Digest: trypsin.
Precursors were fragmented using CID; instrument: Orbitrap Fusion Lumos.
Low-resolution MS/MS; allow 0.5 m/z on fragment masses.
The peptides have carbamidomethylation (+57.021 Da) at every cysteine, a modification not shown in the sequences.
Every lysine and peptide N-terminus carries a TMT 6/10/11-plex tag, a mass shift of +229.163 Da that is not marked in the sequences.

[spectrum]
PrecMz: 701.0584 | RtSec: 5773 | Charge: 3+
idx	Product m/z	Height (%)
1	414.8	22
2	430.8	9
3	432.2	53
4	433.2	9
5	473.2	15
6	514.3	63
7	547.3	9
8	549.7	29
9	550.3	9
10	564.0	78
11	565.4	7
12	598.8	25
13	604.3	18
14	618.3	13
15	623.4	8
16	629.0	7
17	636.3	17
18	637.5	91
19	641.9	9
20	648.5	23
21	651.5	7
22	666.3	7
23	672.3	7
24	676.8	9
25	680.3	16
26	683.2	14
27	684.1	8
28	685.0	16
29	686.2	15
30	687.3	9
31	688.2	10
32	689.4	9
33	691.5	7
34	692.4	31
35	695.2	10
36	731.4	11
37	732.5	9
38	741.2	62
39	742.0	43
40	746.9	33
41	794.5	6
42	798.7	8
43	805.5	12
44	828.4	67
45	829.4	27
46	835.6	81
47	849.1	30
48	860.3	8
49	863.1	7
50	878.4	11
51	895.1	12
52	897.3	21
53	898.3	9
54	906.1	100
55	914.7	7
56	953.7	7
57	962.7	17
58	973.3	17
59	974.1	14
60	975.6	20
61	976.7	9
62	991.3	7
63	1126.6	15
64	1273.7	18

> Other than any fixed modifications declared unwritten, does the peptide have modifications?
Modifications to report: none.

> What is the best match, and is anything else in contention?
ERPTSLNVFPLADGTVR
Match confidence: 99%
Close rivals: none

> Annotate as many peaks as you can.
637.5 [b9 2+]; 835.6 [b13 2+]; 564.0 [b8 2+]; 828.4 [y8]; 514.3 [b7 2+]; 432.2 [y4]; 829.4 [y8 isotope]; 414.8 [y8 2+]; 975.6 [y9]; 1273.7 [b9]; 1126.6 [b8]; 618.3 [y6]; 731.4 [y7]; 433.2 [y4 isotope]; 976.7 [y9 isotope]; 547.3 [y5]; 863.1 [y16-H2O 2+]; 651.5 [y12 2+]; 914.7 [b15 2+]

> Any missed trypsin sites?
None.

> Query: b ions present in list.
b7, b8, b9, b13 and b15.

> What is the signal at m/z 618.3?
Peak at m/z 618.3, assigned y6: the last 6 residues (ADGTVR), charge 1+.